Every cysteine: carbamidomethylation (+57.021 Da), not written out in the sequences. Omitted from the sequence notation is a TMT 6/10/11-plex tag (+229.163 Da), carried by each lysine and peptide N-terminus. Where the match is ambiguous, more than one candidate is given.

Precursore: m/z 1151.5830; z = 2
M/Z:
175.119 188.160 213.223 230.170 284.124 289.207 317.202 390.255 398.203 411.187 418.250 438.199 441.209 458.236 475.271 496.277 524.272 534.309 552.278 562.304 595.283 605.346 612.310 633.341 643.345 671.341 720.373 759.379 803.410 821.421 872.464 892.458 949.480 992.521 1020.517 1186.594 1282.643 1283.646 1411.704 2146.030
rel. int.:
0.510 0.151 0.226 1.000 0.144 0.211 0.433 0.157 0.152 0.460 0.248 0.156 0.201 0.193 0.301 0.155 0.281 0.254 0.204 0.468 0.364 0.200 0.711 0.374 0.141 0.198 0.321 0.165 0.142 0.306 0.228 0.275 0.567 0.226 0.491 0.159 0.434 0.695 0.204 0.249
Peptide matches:
1) STGSASTAGAPPSELFPGPGER | 99%
Calculated monoisotopic mass: 2301.1440 Da | Mass error: +3.2 ppm | Intensity explained: 87% | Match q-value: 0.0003 | Source protein: SRC kinase signaling inhibitor 1 (Srcin1, Q9QWI6) | Location: 595-616 | Taxon: Mus musculus | Neutral mass: 2301.151 Da | Order not shown by the fragments: P11-E14, P17-G18, P19-E21
Explained peaks: 175.119 y1 +R, 458.236 y4 +PGE, 612.310 y6 +PG, 759.379 y7 +F, 872.464 y8 +L, 1282.643 y12, 317.202 b1 +S, 418.250 b2 +T, 475.271 b3 +G, 562.304 b4 +S, 633.341 b5 +A, 720.373 b6 +S, 821.421 b7 +T, 892.458 b8 +A, 949.480 b9 +G, 1020.517 b10 +A, 441.209 y4-17, 595.283 y6-17, 803.410 b7-18, 1283.646 b13-18, 289.207 a1, 390.255 a2, 534.309 a4, 605.346 a5, 992.521 a10, 284.124 int PGE, 411.187 int PPSE, 438.199 int PGPGE, 524.272 int PPSEL, 671.341 int PPSELF, 230.170 whole tag

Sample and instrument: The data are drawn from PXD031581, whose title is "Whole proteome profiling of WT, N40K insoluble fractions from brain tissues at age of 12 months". This sample is of Mus musculus origin. Conditions of this sample: run type: fraction series; material: hippocampus; time: 12 months of age; extract: RIPA-insoluble fraction (8 M urea, 2% SDS); tmt mix: wild type and N40K transgenic; fraction: 34. The peptides come from proteins digested with trypsin. Recorded with HCD fragmentation (instrument: Q Exactive HF).